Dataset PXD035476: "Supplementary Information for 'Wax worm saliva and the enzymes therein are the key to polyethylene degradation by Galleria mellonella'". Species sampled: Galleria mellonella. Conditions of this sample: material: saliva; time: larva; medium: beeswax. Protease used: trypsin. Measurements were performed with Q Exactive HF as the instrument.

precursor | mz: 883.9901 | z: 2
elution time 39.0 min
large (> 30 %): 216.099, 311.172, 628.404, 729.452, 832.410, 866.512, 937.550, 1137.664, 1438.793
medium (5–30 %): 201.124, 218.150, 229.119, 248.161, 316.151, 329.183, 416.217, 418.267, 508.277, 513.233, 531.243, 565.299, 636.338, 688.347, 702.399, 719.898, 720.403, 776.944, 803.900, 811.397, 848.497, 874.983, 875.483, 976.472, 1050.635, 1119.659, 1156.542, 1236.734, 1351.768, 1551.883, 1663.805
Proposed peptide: NTISDVSIAHTPLSLAK
Probability: 99%
Theoretical neutral mass: 1765.9574 Da | Precursor error: +4.7 ppm | Intensity explained: 71% | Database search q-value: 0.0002 | Measured neutral mass: 1765.966 Da | Residues the ladder does not order: N1-T2, P12-L13, S14-L15, A16-K17
Ions assigned: 628.404 y6, 1137.664 y11, 216.099 b2, 1438.793 y14, 937.550 y9, 729.452 y7, 311.172 b3-H2O, 866.512 y8, 329.183 b3, 1050.635 y10, 1351.768 y13, 218.150 y2, 1236.734 y12, 418.267 y4, 531.243 b5, 875.483 precursor-NH3²⁺, 513.233 b5-H2O, 201.124 y2-NH3, 316.151 internal ISD, 874.983 precursor-H2O²⁺, 416.217 b4, 719.898 y14²⁺, 1551.883 y15, 848.497 y8-H2O, 1119.659 y11-H2O